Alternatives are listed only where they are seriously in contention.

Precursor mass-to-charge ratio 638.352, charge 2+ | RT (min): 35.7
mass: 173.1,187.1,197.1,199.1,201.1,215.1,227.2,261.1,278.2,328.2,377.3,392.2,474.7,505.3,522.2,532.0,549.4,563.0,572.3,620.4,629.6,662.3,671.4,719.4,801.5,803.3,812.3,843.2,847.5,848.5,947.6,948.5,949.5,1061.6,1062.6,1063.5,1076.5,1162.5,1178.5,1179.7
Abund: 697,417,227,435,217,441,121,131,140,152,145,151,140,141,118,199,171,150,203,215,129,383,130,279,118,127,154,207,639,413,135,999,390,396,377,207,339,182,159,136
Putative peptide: LTLTGQLGDVMK
Estimated confidence: 99%
Modifications: none | Formula: C55H98N14O18S | Intensity explained: 52% | Cleavages seen: 8 of 11 | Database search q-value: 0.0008 | Precursor neutral mass: 1274.689 Da
Fragment annotation: 948.5: y9; 847.5: y8; 215.1: b2; 187.1: a2; 848.5: y8 isotope; 1061.6: y10; 949.5: y9 isotope; 662.3: y6; 197.1: b2-H2O; 1162.5: y11; 549.4: y5; 328.2: b3; 377.3: y3; 278.2: y2; 474.7: y9²⁺; 261.1: y2-NH3; 629.6: precursor-H2O²⁺

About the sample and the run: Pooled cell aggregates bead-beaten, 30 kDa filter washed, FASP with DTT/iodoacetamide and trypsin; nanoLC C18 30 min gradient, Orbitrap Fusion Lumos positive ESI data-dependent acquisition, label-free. Recorded for this sample: organism: enrichment culture (Acetobacterium wieringae and Comamonas sp.); material: cells; medium: H2/bicarbonate minimal medium; treatment: no isoprene; time: 10 days. Cleavage enzyme: trypsin. Instrument and fragmentation method: Orbitrap Fusion Lumos, HCD. Low-resolution MS/MS; allow 0.5 m/z on fragment masses.